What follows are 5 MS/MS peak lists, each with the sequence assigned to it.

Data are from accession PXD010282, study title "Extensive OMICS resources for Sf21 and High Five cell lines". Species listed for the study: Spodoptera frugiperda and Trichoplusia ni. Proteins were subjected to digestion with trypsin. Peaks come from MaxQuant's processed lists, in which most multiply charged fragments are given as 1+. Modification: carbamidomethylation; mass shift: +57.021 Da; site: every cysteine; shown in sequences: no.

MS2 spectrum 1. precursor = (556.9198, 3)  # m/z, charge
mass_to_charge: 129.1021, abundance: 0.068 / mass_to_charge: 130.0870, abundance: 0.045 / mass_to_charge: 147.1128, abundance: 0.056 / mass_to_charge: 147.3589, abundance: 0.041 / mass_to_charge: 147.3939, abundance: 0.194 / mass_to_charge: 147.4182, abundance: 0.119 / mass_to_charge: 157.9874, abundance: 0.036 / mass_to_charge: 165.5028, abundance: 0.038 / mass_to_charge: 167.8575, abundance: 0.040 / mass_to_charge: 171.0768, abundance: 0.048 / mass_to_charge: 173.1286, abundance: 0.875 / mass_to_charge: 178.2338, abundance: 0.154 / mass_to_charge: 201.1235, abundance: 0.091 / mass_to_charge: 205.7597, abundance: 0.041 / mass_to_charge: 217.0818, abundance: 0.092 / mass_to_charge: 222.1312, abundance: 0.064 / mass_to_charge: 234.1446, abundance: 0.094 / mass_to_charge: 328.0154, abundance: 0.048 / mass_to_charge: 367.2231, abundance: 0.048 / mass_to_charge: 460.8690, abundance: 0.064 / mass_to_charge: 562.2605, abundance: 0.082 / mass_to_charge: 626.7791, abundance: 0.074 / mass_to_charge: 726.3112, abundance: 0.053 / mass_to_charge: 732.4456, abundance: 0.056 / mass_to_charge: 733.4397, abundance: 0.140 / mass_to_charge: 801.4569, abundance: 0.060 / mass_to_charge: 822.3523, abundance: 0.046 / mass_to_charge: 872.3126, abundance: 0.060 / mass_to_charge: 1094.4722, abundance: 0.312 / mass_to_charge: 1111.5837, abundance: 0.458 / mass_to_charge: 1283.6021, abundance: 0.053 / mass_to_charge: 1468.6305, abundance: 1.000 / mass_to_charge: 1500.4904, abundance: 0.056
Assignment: TVTDEDDDKDSTLSK
Match confidence: highly likely, 90%
Calculated mass: 1667.7374 Da
Error: +0.1 ppm
Matched intensity: 54%
Bond coverage: 5 of 14
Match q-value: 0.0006
Peak labels:
mass_to_charge: 129.1021, abundance: 0.068, id: y1-H2O / mass_to_charge: 130.0870, abundance: 0.045, id: y1-NH3 / mass_to_charge: 147.1128, abundance: 0.056, id: y1 / mass_to_charge: 147.3589, abundance: 0.041, id: n/a / mass_to_charge: 147.3939, abundance: 0.194, id: n/a / mass_to_charge: 147.4182, abundance: 0.119, id: n/a / mass_to_charge: 157.9874, abundance: 0.036, id: n/a / mass_to_charge: 165.5028, abundance: 0.038, id: n/a / mass_to_charge: 167.8575, abundance: 0.040, id: n/a / mass_to_charge: 171.0768, abundance: 0.048, id: n/a / mass_to_charge: 173.1286, abundance: 0.875, id: a2 / mass_to_charge: 178.2338, abundance: 0.154, id: n/a / mass_to_charge: 201.1235, abundance: 0.091, id: b2 / mass_to_charge: 205.7597, abundance: 0.041, id: n/a / mass_to_charge: 217.0818, abundance: 0.092, id: TD internal / mass_to_charge: 222.1312, abundance: 0.064, id: n/a / mass_to_charge: 234.1446, abundance: 0.094, id: y2 / mass_to_charge: 328.0154, abundance: 0.048, id: n/a / mass_to_charge: 367.2231, abundance: 0.048, id: n/a / mass_to_charge: 460.8690, abundance: 0.064, id: n/a / mass_to_charge: 562.2605, abundance: 0.082, id: y10(2+) / mass_to_charge: 626.7791, abundance: 0.074, id: y11(2+) / mass_to_charge: 726.3112, abundance: 0.053, id: y13-NH3(2+) / mass_to_charge: 732.4456, abundance: 0.056, id: n/a / mass_to_charge: 733.4397, abundance: 0.140, id: n/a / mass_to_charge: 801.4569, abundance: 0.060, id: n/a / mass_to_charge: 822.3523, abundance: 0.046, id: n/a / mass_to_charge: 872.3126, abundance: 0.060, id: n/a / mass_to_charge: 1094.4722, abundance: 0.312, id: n/a / mass_to_charge: 1111.5837, abundance: 0.458, id: n/a / mass_to_charge: 1283.6021, abundance: 0.053, id: n/a / mass_to_charge: 1468.6305, abundance: 1.000, id: y13 / mass_to_charge: 1500.4904, abundance: 0.056, id: n/a

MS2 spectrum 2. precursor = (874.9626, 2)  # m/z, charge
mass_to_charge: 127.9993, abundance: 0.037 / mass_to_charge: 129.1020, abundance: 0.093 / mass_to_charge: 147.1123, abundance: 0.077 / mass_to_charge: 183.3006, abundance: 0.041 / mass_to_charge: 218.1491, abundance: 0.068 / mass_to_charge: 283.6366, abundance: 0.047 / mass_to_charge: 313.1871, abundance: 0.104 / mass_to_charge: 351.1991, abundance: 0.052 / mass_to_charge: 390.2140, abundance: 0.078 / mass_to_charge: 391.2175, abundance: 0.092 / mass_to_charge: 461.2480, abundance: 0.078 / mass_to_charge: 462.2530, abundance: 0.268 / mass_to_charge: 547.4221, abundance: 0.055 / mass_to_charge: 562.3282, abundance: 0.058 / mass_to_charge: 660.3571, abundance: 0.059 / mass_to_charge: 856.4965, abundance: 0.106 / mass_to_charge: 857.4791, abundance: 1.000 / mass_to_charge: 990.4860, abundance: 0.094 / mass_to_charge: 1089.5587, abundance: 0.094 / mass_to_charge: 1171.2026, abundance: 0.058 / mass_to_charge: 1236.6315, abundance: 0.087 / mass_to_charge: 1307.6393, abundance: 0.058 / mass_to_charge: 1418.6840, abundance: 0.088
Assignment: KAIEAFVQESNSNIAK
Match confidence: highly likely, 90%
Calculated mass: 1747.9105 Da
Error: +0.1 ppm
Matched intensity: 24%
Bond coverage: 7 of 15
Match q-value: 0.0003
Peak labels:
mass_to_charge: 127.9993, abundance: 0.037, id: n/a / mass_to_charge: 129.1020, abundance: 0.093, id: y1-H2O / mass_to_charge: 147.1123, abundance: 0.077, id: y1 / mass_to_charge: 183.3006, abundance: 0.041, id: n/a / mass_to_charge: 218.1491, abundance: 0.068, id: y2 / mass_to_charge: 283.6366, abundance: 0.047, id: n/a / mass_to_charge: 313.1871, abundance: 0.104, id: n/a / mass_to_charge: 351.1991, abundance: 0.052, id: n/a / mass_to_charge: 390.2140, abundance: 0.078, id: n/a / mass_to_charge: 391.2175, abundance: 0.092, id: n/a / mass_to_charge: 461.2480, abundance: 0.078, id: n/a / mass_to_charge: 462.2530, abundance: 0.268, id: n/a / mass_to_charge: 547.4221, abundance: 0.055, id: n/a / mass_to_charge: 562.3282, abundance: 0.058, id: n/a / mass_to_charge: 660.3571, abundance: 0.059, id: n/a / mass_to_charge: 856.4965, abundance: 0.106, id: n/a / mass_to_charge: 857.4791, abundance: 1.000, id: n/a / mass_to_charge: 990.4860, abundance: 0.094, id: y9 / mass_to_charge: 1089.5587, abundance: 0.094, id: y10 / mass_to_charge: 1171.2026, abundance: 0.058, id: n/a / mass_to_charge: 1236.6315, abundance: 0.087, id: y11 / mass_to_charge: 1307.6393, abundance: 0.058, id: y12 / mass_to_charge: 1418.6840, abundance: 0.088, id: b13

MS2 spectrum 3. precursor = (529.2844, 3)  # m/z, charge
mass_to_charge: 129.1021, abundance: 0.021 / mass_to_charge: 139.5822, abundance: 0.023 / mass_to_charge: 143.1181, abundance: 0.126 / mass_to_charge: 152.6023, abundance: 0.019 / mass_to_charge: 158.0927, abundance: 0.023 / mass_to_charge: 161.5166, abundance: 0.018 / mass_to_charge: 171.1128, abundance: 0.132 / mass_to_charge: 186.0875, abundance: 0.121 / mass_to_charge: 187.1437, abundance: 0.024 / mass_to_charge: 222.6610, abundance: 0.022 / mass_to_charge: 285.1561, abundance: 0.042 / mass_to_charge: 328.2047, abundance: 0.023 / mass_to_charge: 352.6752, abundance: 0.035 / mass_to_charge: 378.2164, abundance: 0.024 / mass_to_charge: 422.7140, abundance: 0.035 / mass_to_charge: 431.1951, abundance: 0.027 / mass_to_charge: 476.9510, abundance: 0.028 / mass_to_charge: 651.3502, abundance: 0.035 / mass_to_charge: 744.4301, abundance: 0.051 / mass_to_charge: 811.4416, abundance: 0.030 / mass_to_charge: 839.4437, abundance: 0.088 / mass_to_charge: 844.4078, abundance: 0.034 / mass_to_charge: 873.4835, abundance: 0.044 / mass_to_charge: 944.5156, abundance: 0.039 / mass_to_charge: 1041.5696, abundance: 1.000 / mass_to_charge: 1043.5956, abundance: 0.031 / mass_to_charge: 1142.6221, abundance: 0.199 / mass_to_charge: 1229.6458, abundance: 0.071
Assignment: VANASTPAEQAELKR at M+1
Match confidence: highly likely, 90%
Calculated mass: 1583.8267 Da
Matched intensity: 78%
Bond coverage: 8 of 14
Peak labels:
mass_to_charge: 129.1021, abundance: 0.021, id: n/a / mass_to_charge: 139.5822, abundance: 0.023, id: n/a / mass_to_charge: 143.1181, abundance: 0.126, id: a2 / mass_to_charge: 152.6023, abundance: 0.019, id: n/a / mass_to_charge: 158.0927, abundance: 0.023, id: y1-NH3 / mass_to_charge: 161.5166, abundance: 0.018, id: n/a / mass_to_charge: 171.1128, abundance: 0.132, id: b2 / mass_to_charge: 186.0875, abundance: 0.121, id: AN internal / mass_to_charge: 187.1437, abundance: 0.024, id: n/a / mass_to_charge: 222.6610, abundance: 0.022, id: n/a / mass_to_charge: 285.1561, abundance: 0.042, id: b3 / mass_to_charge: 328.2047, abundance: 0.023, id: n/a / mass_to_charge: 352.6752, abundance: 0.035, id: n/a / mass_to_charge: 378.2164, abundance: 0.024, id: n/a / mass_to_charge: 422.7140, abundance: 0.035, id: n/a / mass_to_charge: 431.1951, abundance: 0.027, id: n/a / mass_to_charge: 476.9510, abundance: 0.028, id: n/a / mass_to_charge: 651.3502, abundance: 0.035, id: n/a / mass_to_charge: 744.4301, abundance: 0.051, id: y6 / mass_to_charge: 811.4416, abundance: 0.030, id: n/a / mass_to_charge: 839.4437, abundance: 0.088, id: n/a / mass_to_charge: 844.4078, abundance: 0.034, id: n/a / mass_to_charge: 873.4835, abundance: 0.044, id: y7 / mass_to_charge: 944.5156, abundance: 0.039, id: y8 / mass_to_charge: 1041.5696, abundance: 1.000, id: y9 / mass_to_charge: 1043.5956, abundance: 0.031, id: n/a / mass_to_charge: 1142.6221, abundance: 0.199, id: y10 / mass_to_charge: 1229.6458, abundance: 0.071, id: y11

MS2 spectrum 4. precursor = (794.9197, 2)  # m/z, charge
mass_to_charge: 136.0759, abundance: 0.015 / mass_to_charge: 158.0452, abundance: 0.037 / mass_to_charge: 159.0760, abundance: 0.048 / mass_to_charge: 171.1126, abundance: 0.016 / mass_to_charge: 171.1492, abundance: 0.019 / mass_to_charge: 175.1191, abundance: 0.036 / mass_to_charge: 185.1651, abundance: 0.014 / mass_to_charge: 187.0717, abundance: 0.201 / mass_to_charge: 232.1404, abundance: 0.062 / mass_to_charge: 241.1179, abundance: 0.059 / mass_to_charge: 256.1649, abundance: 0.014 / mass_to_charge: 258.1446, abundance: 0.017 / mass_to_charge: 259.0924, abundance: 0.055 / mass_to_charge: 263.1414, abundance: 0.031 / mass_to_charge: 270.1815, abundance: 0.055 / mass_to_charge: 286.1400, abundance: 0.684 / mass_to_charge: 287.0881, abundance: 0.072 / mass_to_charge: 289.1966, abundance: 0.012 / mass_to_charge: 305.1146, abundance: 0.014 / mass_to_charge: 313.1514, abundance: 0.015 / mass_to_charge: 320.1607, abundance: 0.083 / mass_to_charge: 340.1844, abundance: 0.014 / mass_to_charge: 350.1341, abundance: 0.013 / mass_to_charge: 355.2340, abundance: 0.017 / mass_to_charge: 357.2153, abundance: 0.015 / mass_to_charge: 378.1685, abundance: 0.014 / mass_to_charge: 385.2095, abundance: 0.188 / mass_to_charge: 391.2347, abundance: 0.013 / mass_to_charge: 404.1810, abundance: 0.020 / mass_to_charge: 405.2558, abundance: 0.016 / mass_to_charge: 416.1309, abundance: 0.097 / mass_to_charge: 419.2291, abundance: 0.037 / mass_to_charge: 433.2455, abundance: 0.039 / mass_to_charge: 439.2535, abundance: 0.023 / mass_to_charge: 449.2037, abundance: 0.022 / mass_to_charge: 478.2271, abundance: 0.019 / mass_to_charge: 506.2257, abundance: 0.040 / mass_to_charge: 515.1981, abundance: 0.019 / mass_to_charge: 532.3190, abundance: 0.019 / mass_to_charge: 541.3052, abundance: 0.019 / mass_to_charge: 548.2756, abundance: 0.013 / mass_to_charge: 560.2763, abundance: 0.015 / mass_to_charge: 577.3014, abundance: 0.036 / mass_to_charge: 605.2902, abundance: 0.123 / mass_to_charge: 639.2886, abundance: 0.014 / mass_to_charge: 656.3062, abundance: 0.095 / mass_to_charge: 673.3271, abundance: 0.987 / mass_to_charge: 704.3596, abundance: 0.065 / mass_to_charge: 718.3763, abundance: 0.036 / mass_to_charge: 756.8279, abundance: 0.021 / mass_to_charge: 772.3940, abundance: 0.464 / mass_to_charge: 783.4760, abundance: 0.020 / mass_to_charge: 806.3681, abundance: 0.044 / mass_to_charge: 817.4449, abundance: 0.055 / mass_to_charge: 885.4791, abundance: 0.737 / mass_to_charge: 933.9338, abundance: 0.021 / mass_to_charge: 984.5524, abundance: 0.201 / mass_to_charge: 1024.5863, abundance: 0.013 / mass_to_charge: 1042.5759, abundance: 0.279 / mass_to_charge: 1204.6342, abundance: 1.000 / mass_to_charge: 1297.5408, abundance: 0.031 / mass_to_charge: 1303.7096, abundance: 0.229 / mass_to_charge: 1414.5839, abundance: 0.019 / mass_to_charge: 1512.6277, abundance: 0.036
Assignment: DAVVYGVLVPNTEGR
Match confidence: almost certain, 99%
Calculated mass: 1587.8257 Da
Error: -0.5 ppm
Matched intensity: 82%
Bond coverage: 10 of 14
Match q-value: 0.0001
Peak labels:
mass_to_charge: 136.0759, abundance: 0.015, id: Y immonium / mass_to_charge: 158.0452, abundance: 0.037, id: n/a / mass_to_charge: 159.0760, abundance: 0.048, id: a2 / mass_to_charge: 171.1126, abundance: 0.016, id: AV internal / mass_to_charge: 171.1492, abundance: 0.019, id: n/a / mass_to_charge: 175.1191, abundance: 0.036, id: y1 / mass_to_charge: 185.1651, abundance: 0.014, id: n/a / mass_to_charge: 187.0717, abundance: 0.201, id: b2 / mass_to_charge: 232.1404, abundance: 0.062, id: y2 / mass_to_charge: 241.1179, abundance: 0.059, id: n/a / mass_to_charge: 256.1649, abundance: 0.014, id: n/a / mass_to_charge: 258.1446, abundance: 0.017, id: a3 / mass_to_charge: 259.0924, abundance: 0.055, id: n/a / mass_to_charge: 263.1414, abundance: 0.031, id: VY internal / mass_to_charge: 270.1815, abundance: 0.055, id: AVV internal / mass_to_charge: 286.1400, abundance: 0.684, id: b3 / mass_to_charge: 287.0881, abundance: 0.072, id: n/a / mass_to_charge: 289.1966, abundance: 0.012, id: n/a / mass_to_charge: 305.1146, abundance: 0.014, id: n/a / mass_to_charge: 313.1514, abundance: 0.015, id: PNT internal / mass_to_charge: 320.1607, abundance: 0.083, id: VYG internal / mass_to_charge: 340.1844, abundance: 0.014, id: n/a / mass_to_charge: 350.1341, abundance: 0.013, id: n/a / mass_to_charge: 355.2340, abundance: 0.017, id: n/a / mass_to_charge: 357.2153, abundance: 0.015, id: a4 / mass_to_charge: 378.1685, abundance: 0.014, id: n/a / mass_to_charge: 385.2095, abundance: 0.188, id: b4 / mass_to_charge: 391.2347, abundance: 0.013, id: n/a / mass_to_charge: 404.1810, abundance: 0.020, id: n/a / mass_to_charge: 405.2558, abundance: 0.016, id: n/a / mass_to_charge: 416.1309, abundance: 0.097, id: n/a / mass_to_charge: 419.2291, abundance: 0.037, id: VVYG internal / mass_to_charge: 433.2455, abundance: 0.039, id: AVVY internal / mass_to_charge: 439.2535, abundance: 0.023, id: n/a / mass_to_charge: 449.2037, abundance: 0.022, id: n/a / mass_to_charge: 478.2271, abundance: 0.019, id: n/a / mass_to_charge: 506.2257, abundance: 0.040, id: n/a / mass_to_charge: 515.1981, abundance: 0.019, id: n/a / mass_to_charge: 532.3190, abundance: 0.019, id: n/a / mass_to_charge: 541.3052, abundance: 0.019, id: n/a / mass_to_charge: 548.2756, abundance: 0.013, id: b5 / mass_to_charge: 560.2763, abundance: 0.015, id: n/a / mass_to_charge: 577.3014, abundance: 0.036, id: a6 / mass_to_charge: 605.2902, abundance: 0.123, id: b6 / mass_to_charge: 639.2886, abundance: 0.014, id: n/a / mass_to_charge: 656.3062, abundance: 0.095, id: y6-NH3 / mass_to_charge: 673.3271, abundance: 0.987, id: y6 / mass_to_charge: 704.3596, abundance: 0.065, id: b7 / mass_to_charge: 718.3763, abundance: 0.036, id: n/a / mass_to_charge: 756.8279, abundance: 0.021, id: n/a / mass_to_charge: 772.3940, abundance: 0.464, id: y7 / mass_to_charge: 783.4760, abundance: 0.020, id: n/a / mass_to_charge: 806.3681, abundance: 0.044, id: n/a / mass_to_charge: 817.4449, abundance: 0.055, id: b8 / mass_to_charge: 885.4791, abundance: 0.737, id: y8 / mass_to_charge: 933.9338, abundance: 0.021, id: n/a / mass_to_charge: 984.5524, abundance: 0.201, id: y9 / mass_to_charge: 1024.5863, abundance: 0.013, id: n/a / mass_to_charge: 1042.5759, abundance: 0.279, id: n/a / mass_to_charge: 1204.6342, abundance: 1.000, id: y11 / mass_to_charge: 1297.5408, abundance: 0.031, id: n/a / mass_to_charge: 1303.7096, abundance: 0.229, id: y12 / mass_to_charge: 1414.5839, abundance: 0.019, id: n/a / mass_to_charge: 1512.6277, abundance: 0.036, id: n/a

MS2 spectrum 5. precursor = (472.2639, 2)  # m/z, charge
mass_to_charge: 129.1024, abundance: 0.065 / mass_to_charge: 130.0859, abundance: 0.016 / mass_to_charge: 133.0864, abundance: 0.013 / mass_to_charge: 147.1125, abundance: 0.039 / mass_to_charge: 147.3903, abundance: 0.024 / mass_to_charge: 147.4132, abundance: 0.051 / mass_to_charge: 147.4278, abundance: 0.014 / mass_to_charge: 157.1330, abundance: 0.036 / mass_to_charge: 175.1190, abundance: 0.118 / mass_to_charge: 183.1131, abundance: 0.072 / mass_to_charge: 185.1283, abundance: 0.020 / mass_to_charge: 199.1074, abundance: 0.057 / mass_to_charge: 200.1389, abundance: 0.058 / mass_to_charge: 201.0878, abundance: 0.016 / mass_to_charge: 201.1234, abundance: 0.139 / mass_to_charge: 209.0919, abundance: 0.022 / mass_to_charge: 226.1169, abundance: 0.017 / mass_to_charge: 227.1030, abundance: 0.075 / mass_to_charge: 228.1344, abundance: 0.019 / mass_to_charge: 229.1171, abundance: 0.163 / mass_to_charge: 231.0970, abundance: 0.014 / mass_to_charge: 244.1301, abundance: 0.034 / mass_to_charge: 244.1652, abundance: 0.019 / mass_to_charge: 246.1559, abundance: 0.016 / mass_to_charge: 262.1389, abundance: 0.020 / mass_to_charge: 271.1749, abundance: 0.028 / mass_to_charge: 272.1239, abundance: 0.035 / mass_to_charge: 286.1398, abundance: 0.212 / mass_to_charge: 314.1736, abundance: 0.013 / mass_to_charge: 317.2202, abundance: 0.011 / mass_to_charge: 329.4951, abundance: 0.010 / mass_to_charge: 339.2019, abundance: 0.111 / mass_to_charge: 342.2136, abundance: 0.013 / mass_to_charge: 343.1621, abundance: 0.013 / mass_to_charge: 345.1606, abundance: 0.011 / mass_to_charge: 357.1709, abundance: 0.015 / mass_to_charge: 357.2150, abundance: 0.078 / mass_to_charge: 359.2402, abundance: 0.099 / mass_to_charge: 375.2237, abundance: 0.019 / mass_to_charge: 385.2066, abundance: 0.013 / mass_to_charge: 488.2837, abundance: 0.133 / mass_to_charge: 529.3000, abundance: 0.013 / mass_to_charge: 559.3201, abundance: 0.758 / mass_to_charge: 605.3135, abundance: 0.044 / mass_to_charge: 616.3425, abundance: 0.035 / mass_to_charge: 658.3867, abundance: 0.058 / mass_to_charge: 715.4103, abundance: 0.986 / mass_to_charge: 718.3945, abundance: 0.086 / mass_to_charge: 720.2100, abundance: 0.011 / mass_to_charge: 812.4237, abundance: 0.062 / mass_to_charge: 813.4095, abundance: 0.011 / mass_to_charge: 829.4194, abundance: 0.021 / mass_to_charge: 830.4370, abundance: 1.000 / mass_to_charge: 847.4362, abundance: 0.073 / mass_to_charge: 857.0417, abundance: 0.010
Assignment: IDGVAEIAR
Match confidence: almost certain, 99%
Calculated mass: 942.5134 Da
Error: -0.2 ppm
Matched intensity: 78%
Bond coverage: 8 of 8
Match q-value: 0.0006
Peak labels:
mass_to_charge: 129.1024, abundance: 0.065, id: n/a / mass_to_charge: 130.0859, abundance: 0.016, id: n/a / mass_to_charge: 133.0864, abundance: 0.013, id: n/a / mass_to_charge: 147.1125, abundance: 0.039, id: n/a / mass_to_charge: 147.3903, abundance: 0.024, id: n/a / mass_to_charge: 147.4132, abundance: 0.051, id: n/a / mass_to_charge: 147.4278, abundance: 0.014, id: n/a / mass_to_charge: 157.1330, abundance: 0.036, id: IA-CO internal / mass_to_charge: 175.1190, abundance: 0.118, id: y1 / mass_to_charge: 183.1131, abundance: 0.072, id: n/a / mass_to_charge: 185.1283, abundance: 0.020, id: IA internal / mass_to_charge: 199.1074, abundance: 0.057, id: n/a / mass_to_charge: 200.1389, abundance: 0.058, id: n/a / mass_to_charge: 201.0878, abundance: 0.016, id: AE internal / mass_to_charge: 201.1234, abundance: 0.139, id: a2 / mass_to_charge: 209.0919, abundance: 0.022, id: n/a / mass_to_charge: 226.1169, abundance: 0.017, id: n/a / mass_to_charge: 227.1030, abundance: 0.075, id: n/a / mass_to_charge: 228.1344, abundance: 0.019, id: GVA internal / mass_to_charge: 229.1171, abundance: 0.163, id: b2 / mass_to_charge: 231.0970, abundance: 0.014, id: n/a / mass_to_charge: 244.1301, abundance: 0.034, id: n/a / mass_to_charge: 244.1652, abundance: 0.019, id: n/a / mass_to_charge: 246.1559, abundance: 0.016, id: y2 / mass_to_charge: 262.1389, abundance: 0.020, id: n/a / mass_to_charge: 271.1749, abundance: 0.028, id: n/a / mass_to_charge: 272.1239, abundance: 0.035, id: DGV internal / mass_to_charge: 286.1398, abundance: 0.212, id: b3 / mass_to_charge: 314.1736, abundance: 0.013, id: AEI internal / mass_to_charge: 317.2202, abundance: 0.011, id: n/a / mass_to_charge: 329.4951, abundance: 0.010, id: n/a / mass_to_charge: 339.2019, abundance: 0.111, id: n/a / mass_to_charge: 342.2136, abundance: 0.013, id: y3-NH3 / mass_to_charge: 343.1621, abundance: 0.013, id: DGVA internal / mass_to_charge: 345.1606, abundance: 0.011, id: n/a / mass_to_charge: 357.1709, abundance: 0.015, id: n/a / mass_to_charge: 357.2150, abundance: 0.078, id: a4 / mass_to_charge: 359.2402, abundance: 0.099, id: y3 / mass_to_charge: 375.2237, abundance: 0.019, id: n/a / mass_to_charge: 385.2066, abundance: 0.013, id: b4 / mass_to_charge: 488.2837, abundance: 0.133, id: y4 / mass_to_charge: 529.3000, abundance: 0.013, id: n/a / mass_to_charge: 559.3201, abundance: 0.758, id: y5 / mass_to_charge: 605.3135, abundance: 0.044, id: n/a / mass_to_charge: 616.3425, abundance: 0.035, id: n/a / mass_to_charge: 658.3867, abundance: 0.058, id: y6 / mass_to_charge: 715.4103, abundance: 0.986, id: y7 / mass_to_charge: 718.3945, abundance: 0.086, id: n/a / mass_to_charge: 720.2100, abundance: 0.011, id: n/a / mass_to_charge: 812.4237, abundance: 0.062, id: y8-H2O / mass_to_charge: 813.4095, abundance: 0.011, id: y8-NH3 / mass_to_charge: 829.4194, abundance: 0.021, id: n/a / mass_to_charge: 830.4370, abundance: 1.000, id: y8 / mass_to_charge: 847.4362, abundance: 0.073, id: n/a / mass_to_charge: 857.0417, abundance: 0.010, id: n/a